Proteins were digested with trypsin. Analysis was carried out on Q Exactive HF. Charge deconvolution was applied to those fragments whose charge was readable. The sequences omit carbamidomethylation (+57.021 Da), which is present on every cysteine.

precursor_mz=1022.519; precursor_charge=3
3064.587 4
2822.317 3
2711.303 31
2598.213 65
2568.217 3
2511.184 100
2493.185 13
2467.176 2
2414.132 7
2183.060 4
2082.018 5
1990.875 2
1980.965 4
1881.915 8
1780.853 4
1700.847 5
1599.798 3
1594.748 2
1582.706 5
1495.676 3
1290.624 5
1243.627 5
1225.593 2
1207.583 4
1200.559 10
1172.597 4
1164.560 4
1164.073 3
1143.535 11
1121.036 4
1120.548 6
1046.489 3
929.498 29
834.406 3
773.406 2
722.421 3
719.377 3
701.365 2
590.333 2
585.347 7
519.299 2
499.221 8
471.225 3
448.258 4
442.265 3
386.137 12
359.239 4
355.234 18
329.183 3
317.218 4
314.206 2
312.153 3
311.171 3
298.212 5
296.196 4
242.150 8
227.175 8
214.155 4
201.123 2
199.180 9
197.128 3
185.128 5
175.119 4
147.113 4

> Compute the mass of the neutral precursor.
Using (m/z − 1.00728) × 3, the mass is 3064.535 Da.

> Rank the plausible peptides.
LLQISPSSGTTVTSVVGFSCDGMRPEAIR [99%]

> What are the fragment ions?
y1 (175.119) | y3 (359.239) | y8 (929.498) | y13 (1495.676) | y14 (1594.748) | y16 (1780.853) | y17 (1881.915) | y18 (1980.965) | y19 (2082.018) | y20 (2183.060) | y21++ (1120.548) | y22++ (1164.073) | y23 (2414.132) | y23++ (1207.583) | y24 (2511.184) | y25 (2598.213) | y26 (2711.303) | b2 (227.175) | b3 (355.234) | y24-H2O (2493.185) | y25-H2O++ (1290.624) | y27-NH3 (2822.317) | b7-NH3 (722.421) | a2 (199.180) | AI internal (185.128) | IS internal (201.123) | LQ-CO internal (214.155) | LQ internal (242.150) | QIS-H2O internal (311.171) | QIS internal (329.183) | LQIS internal (442.265)

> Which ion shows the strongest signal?
You are looking at y24 at m/z 2511.184, which corresponds to the last 24 residues (PSSGTTVTSVVGFSCDGMRPEAIR), charge 1+.

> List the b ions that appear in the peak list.
b2 and b3.

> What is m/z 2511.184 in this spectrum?
mz=2511.184; ion=y24; description=the last 24 residues (PSSGTTVTSVVGFSCDGMRPEAIR), charge 1+

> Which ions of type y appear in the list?
y1, y3, y8, y13, y14, y16, y17, y18, y19, y20, y21, y22, y23, y24, y25 and y26.